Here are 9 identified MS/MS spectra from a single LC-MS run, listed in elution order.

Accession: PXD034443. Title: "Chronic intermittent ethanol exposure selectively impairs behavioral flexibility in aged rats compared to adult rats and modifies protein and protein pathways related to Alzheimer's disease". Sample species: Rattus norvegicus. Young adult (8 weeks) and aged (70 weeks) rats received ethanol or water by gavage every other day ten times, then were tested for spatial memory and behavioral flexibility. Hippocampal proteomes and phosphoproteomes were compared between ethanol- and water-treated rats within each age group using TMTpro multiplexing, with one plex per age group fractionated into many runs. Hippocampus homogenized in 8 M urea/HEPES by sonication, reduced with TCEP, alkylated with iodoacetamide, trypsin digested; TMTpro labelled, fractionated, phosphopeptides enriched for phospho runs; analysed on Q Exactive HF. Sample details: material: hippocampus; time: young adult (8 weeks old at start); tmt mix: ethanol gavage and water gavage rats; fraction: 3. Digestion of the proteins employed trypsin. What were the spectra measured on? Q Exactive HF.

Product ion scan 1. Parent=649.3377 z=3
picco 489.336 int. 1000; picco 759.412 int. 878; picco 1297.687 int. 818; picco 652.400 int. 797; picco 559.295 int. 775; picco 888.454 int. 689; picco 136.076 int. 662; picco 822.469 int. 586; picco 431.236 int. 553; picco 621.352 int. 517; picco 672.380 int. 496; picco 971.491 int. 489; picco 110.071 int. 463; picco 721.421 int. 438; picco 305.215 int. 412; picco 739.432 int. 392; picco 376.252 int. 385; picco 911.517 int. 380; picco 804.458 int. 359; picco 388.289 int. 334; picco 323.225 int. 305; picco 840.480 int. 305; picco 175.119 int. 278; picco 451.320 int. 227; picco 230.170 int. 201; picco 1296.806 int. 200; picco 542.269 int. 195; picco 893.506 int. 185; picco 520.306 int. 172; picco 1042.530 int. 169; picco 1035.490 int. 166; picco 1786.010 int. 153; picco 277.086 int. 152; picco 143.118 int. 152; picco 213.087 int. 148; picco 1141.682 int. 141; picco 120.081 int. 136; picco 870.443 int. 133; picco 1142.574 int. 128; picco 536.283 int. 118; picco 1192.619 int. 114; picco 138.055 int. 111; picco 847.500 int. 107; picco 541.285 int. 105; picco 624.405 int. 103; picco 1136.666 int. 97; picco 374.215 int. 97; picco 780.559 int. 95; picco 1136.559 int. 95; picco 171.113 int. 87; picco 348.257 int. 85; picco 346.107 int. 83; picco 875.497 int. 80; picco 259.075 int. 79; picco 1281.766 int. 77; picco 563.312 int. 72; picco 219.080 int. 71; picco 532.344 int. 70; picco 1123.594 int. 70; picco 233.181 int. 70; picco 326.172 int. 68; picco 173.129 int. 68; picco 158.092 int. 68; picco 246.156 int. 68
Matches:
- (+304.21)-ALYSTAM(+15.99)ESIQGGAAR, near certain
Matched peaks: Imm-Y (136.076), y1-NH3 (158.092), y1 (175.119), internal AM(+15.99) (219.080), y2 (246.156), internal M(+15.99)E-H2O (259.075), internal M(+15.99)E (277.086), tag ion (305.215), a1 (348.257), y4 (374.215), b1 (376.252), y5 (431.236), b2 (489.336), y6-NH3 (542.269), y6 (559.295), a3 (624.405), b3 (652.400), y7 (672.380), b4-H2O (721.421), b4 (739.432), y8 (759.412), b5-H2O (822.469), b5 (840.480), y9-H2O (870.443), y9 (888.454), b6-H2O (893.506), b6 (911.517), y10-CH4SO (971.491), y10 (1035.490), y11-CH4SO (1042.530), b8-CH4SO (1123.594)

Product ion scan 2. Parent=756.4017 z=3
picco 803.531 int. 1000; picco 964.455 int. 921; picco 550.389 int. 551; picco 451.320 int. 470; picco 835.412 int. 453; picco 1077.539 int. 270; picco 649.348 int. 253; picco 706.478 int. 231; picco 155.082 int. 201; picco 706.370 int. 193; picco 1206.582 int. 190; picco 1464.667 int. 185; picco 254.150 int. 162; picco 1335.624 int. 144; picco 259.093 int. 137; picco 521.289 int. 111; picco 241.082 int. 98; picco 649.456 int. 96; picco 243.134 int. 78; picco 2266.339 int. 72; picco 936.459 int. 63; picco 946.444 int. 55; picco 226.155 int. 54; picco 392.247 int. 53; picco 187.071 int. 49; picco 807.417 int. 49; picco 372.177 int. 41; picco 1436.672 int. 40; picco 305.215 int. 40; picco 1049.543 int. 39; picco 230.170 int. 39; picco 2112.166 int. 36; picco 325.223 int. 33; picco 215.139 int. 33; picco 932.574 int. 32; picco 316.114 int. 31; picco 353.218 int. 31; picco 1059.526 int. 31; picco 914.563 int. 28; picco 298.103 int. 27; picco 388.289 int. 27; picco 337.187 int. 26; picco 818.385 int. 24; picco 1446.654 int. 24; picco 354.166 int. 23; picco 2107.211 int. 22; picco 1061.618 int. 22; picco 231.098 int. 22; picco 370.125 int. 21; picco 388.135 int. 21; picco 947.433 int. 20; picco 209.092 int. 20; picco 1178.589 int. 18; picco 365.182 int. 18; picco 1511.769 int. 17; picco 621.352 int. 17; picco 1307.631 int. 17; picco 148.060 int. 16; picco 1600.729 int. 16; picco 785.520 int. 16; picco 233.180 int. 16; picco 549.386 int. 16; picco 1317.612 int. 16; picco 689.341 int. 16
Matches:
- (+304.21)-SEQGEELEEEPGVVK(+304.21), near certain
Matched peaks: internal PG (155.082), internal GE (187.071), internal EL-CO (215.139), internal EE-CO (231.098), internal EE-H2O (241.082), internal EL (243.134), internal PGV (254.150), internal EE (259.093), internal GEE-H2O (298.103), tag ion (305.215), internal GEE (316.114), internal PGVV (353.218), internal EEL-H2O (354.166), internal EEE-H2O (370.125), internal EEL (372.177), internal EEE (388.135), b1 (392.247), y1 (451.320), b2 (521.289), y2 (550.389), a3 (621.352), b3 (649.348), y3 (649.456), b4-NH3 (689.341), b4 (706.370), y4 (706.478), y5 (803.531), a5 (807.417), b5-NH3 (818.385), b5 (835.412), y6-H2O (914.563), y6 (932.574), a6 (936.459), b6-H2O (946.444), b6-NH3 (947.433), b6 (964.455), a7 (1049.543), b7-H2O (1059.526), y7 (1061.618), b7 (1077.539), a8 (1178.589), b8 (1206.582), a9 (1307.631), b9-H2O (1317.612), b9 (1335.624), a10 (1436.672), b10-H2O (1446.654), b10 (1464.667), b12-H2O (1600.729)

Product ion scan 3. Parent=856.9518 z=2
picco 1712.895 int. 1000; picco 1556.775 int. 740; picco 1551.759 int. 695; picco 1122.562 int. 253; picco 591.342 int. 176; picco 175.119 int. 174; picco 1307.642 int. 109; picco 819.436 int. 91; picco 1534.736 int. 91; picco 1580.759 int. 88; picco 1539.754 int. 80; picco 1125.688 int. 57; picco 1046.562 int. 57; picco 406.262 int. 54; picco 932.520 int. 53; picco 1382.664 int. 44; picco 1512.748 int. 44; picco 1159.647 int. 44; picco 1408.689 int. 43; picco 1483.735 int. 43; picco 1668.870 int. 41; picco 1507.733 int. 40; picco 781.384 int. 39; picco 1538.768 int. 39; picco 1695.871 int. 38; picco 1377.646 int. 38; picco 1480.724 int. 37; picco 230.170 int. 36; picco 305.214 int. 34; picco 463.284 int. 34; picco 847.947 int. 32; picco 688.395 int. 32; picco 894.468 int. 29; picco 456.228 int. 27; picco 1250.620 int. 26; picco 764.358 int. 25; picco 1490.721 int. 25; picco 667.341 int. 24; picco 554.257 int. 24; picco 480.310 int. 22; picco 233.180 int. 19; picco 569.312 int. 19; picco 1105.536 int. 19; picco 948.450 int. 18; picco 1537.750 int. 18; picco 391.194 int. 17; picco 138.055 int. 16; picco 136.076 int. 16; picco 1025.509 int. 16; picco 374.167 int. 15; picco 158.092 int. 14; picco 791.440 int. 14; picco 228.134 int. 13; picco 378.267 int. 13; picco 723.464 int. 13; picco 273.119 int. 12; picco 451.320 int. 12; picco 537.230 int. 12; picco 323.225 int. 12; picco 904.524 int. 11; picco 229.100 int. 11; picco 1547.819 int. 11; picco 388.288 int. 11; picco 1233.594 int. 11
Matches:
- (+304.21)-TGQPMINLYTDR, near certain
Matched peaks: Imm-Y (136.076), y1-NH3 (158.092), y1 (175.119), y2-NH3 (273.119), tag ion (305.214), y3-NH3 (374.167), a1 (378.267), y3 (391.194), b1 (406.262), internal PMIN (456.228), b2 (463.284), y4-NH3 (537.230), y4 (554.257), internal PMINL (569.312), b3 (591.342), y5 (667.341), b4 (688.395), y6-NH3 (764.358), y6 (781.384), a5 (791.440), b5 (819.436), precursor-H2O^2 (847.947), y7 (894.468), a6 (904.524), b6 (932.520), y8 (1025.509), b7 (1046.562), y9-NH3 (1105.536), y9 (1122.562), b8 (1159.647), y10-NH3 (1233.594), y10 (1250.620), y11 (1307.642), precursor (1712.895)

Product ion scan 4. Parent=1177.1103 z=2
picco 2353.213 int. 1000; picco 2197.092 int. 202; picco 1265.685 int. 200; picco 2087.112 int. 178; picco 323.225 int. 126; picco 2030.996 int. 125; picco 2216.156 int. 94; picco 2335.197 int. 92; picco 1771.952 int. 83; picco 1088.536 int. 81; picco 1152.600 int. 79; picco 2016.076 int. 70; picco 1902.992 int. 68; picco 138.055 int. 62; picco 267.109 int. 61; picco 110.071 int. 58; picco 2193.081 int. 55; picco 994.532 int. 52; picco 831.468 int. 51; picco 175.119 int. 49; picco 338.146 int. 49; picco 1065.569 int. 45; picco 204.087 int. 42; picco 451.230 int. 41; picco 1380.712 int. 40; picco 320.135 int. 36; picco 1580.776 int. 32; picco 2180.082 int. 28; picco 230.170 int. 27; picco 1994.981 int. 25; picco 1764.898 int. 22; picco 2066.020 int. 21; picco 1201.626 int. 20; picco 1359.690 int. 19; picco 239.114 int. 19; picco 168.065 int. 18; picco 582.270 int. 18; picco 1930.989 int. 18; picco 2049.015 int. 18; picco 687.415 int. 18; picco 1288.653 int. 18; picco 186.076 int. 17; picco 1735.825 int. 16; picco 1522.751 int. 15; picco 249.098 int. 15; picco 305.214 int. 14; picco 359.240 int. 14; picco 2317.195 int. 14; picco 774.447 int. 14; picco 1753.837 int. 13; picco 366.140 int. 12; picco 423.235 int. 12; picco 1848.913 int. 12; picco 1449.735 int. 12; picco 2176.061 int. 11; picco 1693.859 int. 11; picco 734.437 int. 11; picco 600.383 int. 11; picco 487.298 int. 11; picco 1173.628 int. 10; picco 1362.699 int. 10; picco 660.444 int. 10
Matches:
- (+304.21)-HEALMSDLSAYGSSIQALR, near certain
Matched peaks: Imm-H (110.071), y1 (175.119), tag ion (305.214), y3 (359.240), y4 (487.298), y5 (600.383), y6 (687.415), y7 (774.447), y8 (831.468), y9 (994.532), y10 (1065.569), b7 (1088.536), y11 (1152.600), a8 (1173.628), b8 (1201.626), y12 (1265.685), b9 (1288.653), b10 (1359.690), y13-H2O (1362.699), y13 (1380.712), y14-H2O (1449.735), b11 (1522.751), y15-H2O (1580.776), y16-H2O (1693.859), b14-H2O (1735.825), b14 (1753.837), y17-H2O (1764.898), b15-H2O (1848.913), b16 (1994.981), b17 (2066.020), precursor (2353.213)

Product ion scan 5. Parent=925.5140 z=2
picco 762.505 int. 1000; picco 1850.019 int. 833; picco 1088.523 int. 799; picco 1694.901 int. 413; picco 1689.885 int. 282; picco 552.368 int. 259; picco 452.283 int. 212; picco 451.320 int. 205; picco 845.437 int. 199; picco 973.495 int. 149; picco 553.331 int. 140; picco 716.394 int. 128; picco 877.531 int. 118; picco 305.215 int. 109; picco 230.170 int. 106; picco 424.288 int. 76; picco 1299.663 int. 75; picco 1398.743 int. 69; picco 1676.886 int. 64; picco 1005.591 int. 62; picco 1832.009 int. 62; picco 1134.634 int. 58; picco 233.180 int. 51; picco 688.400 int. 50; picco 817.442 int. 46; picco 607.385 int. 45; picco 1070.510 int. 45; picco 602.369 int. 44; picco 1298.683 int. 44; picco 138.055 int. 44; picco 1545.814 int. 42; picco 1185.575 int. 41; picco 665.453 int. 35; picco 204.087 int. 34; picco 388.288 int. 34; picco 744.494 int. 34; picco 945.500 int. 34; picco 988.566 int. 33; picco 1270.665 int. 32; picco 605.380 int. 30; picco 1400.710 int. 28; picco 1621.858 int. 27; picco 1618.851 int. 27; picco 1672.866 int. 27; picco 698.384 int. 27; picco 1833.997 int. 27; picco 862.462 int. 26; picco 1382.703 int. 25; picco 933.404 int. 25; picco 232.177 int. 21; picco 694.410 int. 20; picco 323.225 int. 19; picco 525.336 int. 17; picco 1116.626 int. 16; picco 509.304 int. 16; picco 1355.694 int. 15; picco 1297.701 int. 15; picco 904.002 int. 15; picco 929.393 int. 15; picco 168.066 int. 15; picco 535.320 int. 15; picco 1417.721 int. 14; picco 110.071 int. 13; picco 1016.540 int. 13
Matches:
- (+304.21)-FTYEQDPITK(+304.21), near certain
Matched peaks: tag ion (305.215), a1 (424.288), y1 (451.320), b1 (452.283), a2 (525.336), b2-H2O (535.320), y2 (552.368), b2 (553.331), y3 (665.453), a3 (688.400), b3-H2O (698.384), b3 (716.394), y4-H2O (744.494), y4 (762.505), a4 (817.442), b4 (845.437), y5 (877.531), a5 (945.500), b5 (973.495), y6-NH3 (988.566), y6 (1005.591), b6-H2O (1070.510), b6 (1088.523), y7-H2O (1116.626), y7 (1134.634), b7 (1185.575), y8 (1297.701), y9 (1398.743), precursor (1850.019)

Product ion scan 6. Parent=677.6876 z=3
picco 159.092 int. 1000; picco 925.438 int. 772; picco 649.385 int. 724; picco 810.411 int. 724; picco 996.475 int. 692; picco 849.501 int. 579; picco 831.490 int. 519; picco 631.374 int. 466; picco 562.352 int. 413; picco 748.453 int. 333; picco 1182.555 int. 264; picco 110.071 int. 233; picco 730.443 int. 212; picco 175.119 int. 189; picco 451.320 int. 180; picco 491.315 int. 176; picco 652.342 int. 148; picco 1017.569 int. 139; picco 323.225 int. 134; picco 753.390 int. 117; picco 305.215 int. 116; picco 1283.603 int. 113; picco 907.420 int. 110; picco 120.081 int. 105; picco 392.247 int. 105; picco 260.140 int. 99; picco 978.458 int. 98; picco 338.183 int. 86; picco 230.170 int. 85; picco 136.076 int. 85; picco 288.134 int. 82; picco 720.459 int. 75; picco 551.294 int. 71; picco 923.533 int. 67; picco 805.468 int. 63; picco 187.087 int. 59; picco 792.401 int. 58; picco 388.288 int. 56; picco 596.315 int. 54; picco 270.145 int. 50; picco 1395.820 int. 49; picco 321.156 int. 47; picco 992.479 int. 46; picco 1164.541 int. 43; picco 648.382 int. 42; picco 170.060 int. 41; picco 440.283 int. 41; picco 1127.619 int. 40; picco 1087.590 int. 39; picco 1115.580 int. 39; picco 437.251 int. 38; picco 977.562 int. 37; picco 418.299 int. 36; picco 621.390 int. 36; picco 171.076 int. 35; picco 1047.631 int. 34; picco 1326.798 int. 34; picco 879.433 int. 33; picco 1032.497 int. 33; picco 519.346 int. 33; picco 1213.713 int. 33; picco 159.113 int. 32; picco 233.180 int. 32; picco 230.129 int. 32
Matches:
- (+304.21)-SVASVTWADGTTNVYR, near certain
Matched peaks: Imm-Y (136.076), Imm-W (159.092), y1 (175.119), internal TW-CO (260.140), internal TW (288.134), tag ion (305.215), y2-NH3 (321.156), y2 (338.183), b1 (392.247), y3 (437.251), b2 (491.315), y4 (551.294), b3 (562.352), a4 (621.390), b4-H2O (631.374), b4 (649.385), y5 (652.342), a5 (720.459), b5-H2O (730.443), b5 (748.453), y6 (753.390), y7-H2O (792.401), y7 (810.411), b6-H2O (831.490), b6 (849.501), y8-H2O (907.420), y8 (925.438), y9-H2O (978.458), y9 (996.475), b7-H2O (1017.569), y10-H2O (1164.541), y10 (1182.555), y11 (1283.603)

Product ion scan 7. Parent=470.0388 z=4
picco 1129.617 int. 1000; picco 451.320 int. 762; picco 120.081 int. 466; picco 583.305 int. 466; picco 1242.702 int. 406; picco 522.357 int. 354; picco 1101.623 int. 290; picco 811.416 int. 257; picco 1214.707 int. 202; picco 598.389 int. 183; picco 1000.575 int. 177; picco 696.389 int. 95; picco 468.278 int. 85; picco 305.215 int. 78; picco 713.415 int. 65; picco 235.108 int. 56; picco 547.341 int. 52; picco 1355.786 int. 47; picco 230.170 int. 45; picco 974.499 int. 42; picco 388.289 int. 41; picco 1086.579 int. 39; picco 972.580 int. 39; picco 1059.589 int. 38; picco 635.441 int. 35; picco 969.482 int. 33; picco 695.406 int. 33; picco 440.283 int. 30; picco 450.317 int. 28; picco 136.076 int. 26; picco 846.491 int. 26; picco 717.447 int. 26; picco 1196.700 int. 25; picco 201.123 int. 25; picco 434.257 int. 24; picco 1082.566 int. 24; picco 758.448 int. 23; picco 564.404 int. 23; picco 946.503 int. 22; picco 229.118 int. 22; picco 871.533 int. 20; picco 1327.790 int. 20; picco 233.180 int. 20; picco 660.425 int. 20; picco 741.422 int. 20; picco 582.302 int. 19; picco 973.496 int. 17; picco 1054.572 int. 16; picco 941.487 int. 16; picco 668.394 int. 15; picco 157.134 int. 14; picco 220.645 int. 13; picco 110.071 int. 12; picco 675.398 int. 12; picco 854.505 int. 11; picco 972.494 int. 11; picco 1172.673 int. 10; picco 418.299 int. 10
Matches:
- (+304.21)-ARPELEELLAK(+304.21), near certain
Matched peaks: tag ion (305.215), y1 (451.320), y2 (522.357), y3 (635.441), b4-NH3 (741.422), b4 (758.448), b5-NH3 (854.505), b5 (871.533), a6 (972.580), b6 (1000.575), a7 (1101.623), b7 (1129.617), a8 (1214.707), b8 (1242.702), y9-H2O (1327.790), b9 (1355.786)

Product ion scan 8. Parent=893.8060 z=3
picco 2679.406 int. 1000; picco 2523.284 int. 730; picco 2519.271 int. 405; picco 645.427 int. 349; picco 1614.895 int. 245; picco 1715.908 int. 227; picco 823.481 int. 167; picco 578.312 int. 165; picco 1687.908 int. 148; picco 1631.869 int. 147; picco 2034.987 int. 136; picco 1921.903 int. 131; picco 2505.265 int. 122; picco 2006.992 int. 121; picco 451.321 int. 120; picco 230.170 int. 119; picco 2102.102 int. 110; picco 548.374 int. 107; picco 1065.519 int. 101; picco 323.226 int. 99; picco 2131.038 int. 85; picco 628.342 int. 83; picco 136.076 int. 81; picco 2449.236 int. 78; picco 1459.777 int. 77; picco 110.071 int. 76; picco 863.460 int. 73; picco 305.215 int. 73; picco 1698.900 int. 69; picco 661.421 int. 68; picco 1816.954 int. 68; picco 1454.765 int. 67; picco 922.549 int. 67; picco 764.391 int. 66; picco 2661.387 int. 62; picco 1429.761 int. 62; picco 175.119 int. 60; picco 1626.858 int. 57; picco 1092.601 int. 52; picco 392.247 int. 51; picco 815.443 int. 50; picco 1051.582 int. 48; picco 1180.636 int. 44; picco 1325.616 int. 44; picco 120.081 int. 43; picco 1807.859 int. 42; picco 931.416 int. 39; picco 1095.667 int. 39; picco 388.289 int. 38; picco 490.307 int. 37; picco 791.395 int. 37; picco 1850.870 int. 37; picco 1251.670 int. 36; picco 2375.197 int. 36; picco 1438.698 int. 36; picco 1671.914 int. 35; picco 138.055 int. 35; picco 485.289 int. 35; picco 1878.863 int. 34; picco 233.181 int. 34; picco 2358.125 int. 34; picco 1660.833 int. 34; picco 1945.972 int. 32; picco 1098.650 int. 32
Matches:
- (+304.21)-SADWVSDWSSRPENIPPK(+304.21), near certain
Matched peaks: tag ion (305.215), b1 (392.247), y1 (451.321), y2 (548.374), b3 (578.312), y3 (645.427), b4 (764.391), b5 (863.460), b7 (1065.519), y7 (1098.650), y11 (1614.895), b13 (1807.859), y13 (1816.954), b14 (1921.903), a15 (2006.992), b15 (2034.987), y15 (2102.102), precursor (2679.406)

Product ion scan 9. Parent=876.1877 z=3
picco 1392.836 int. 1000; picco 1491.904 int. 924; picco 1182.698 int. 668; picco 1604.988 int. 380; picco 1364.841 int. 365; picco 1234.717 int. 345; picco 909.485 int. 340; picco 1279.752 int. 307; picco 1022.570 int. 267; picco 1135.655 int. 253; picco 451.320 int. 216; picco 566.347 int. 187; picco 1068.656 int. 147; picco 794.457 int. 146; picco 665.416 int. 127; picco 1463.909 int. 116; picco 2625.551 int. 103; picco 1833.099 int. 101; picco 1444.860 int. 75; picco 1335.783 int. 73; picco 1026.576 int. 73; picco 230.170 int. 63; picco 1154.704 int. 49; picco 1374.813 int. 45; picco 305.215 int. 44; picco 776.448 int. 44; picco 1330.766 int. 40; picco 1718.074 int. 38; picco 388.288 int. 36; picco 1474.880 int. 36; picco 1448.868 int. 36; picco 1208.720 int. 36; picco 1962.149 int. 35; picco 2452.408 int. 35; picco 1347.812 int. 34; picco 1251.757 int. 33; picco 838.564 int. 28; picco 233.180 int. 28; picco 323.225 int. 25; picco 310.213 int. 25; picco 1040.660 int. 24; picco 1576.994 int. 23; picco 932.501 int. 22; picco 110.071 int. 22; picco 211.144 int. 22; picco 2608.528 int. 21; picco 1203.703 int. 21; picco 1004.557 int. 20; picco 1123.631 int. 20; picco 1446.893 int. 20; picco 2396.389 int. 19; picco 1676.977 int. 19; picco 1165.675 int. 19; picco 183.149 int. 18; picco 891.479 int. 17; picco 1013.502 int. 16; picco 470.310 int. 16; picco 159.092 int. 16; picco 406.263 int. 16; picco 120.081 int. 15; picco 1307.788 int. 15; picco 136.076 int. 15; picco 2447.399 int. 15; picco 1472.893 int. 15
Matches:
- (+304.21)-TK(+304.21)TENPLVLIDEVDK(+304.21), near certain
Matched peaks: internal PL-CO (183.149), internal PL (211.144), tag ion (305.215), internal PLV (310.213), b1 (406.263), y1 (451.320), b3^2 (470.310), y2 (566.347), y3 (665.416), y4-H2O (776.448), y4 (794.457), b2 (838.564), y5-H2O (891.479), y5 (909.485), y6-H2O (1004.557), y6 (1022.570), a4 (1040.660), b4 (1068.656), y7 (1135.655), a5 (1154.704), b5-NH3 (1165.675), b5 (1182.698), y8 (1234.717), a6 (1251.757), b6 (1279.752), y9 (1347.812), a7 (1364.841), b7-H2O (1374.813), b7 (1392.836), y10 (1444.860), a8 (1463.909), b8-NH3 (1474.880), b8 (1491.904), a9 (1576.994), b9 (1604.988), b10 (1718.074), b11 (1833.099), b12 (1962.149)